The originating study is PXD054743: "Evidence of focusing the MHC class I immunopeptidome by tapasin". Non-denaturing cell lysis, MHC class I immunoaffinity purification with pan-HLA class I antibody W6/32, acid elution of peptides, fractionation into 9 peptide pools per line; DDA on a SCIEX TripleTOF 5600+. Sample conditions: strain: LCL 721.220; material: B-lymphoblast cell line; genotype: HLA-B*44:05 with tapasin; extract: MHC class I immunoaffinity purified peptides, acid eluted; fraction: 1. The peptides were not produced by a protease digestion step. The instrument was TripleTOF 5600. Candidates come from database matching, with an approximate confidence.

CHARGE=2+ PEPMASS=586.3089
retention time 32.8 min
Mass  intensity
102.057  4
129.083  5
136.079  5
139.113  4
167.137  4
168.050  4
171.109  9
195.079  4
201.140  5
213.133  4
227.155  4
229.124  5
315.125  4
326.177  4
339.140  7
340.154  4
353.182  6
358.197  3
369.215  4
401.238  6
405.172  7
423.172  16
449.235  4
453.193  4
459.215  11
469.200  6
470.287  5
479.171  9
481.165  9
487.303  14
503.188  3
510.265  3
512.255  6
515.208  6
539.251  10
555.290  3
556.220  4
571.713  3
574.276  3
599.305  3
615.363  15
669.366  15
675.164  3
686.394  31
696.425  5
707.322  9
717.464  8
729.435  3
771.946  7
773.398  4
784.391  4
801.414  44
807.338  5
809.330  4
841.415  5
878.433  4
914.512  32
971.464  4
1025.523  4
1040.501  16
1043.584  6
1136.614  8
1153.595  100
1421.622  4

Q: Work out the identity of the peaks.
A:
- 487.303: y4
- 615.363: y5 +Q
- 686.394: y6 +A
- 801.414: y7 +D
- 914.512: y8 +L
- 1040.501: b9
- 669.366: y6-NH3
- 784.391: y7-NH3
- 449.235: y8-NH3(2+)
- 1025.523: y9-H2O
- 353.182: b3-H2O
- 469.200: b4-NH3
- 539.251: b5-H2O
- 512.255: b9-NH3(2+)

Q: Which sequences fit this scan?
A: QELDAQQARL - 0.99

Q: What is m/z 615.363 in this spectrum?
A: What appears at m/z 615.363 is y5, namely the last 5 residues (QQARL), charge 1+.

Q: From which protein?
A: tRNA-dihydrouridine(20) synthase [NAD(P)+]-like (DUS2, Q9NX74), residues 325 to 334.

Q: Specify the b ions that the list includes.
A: b9.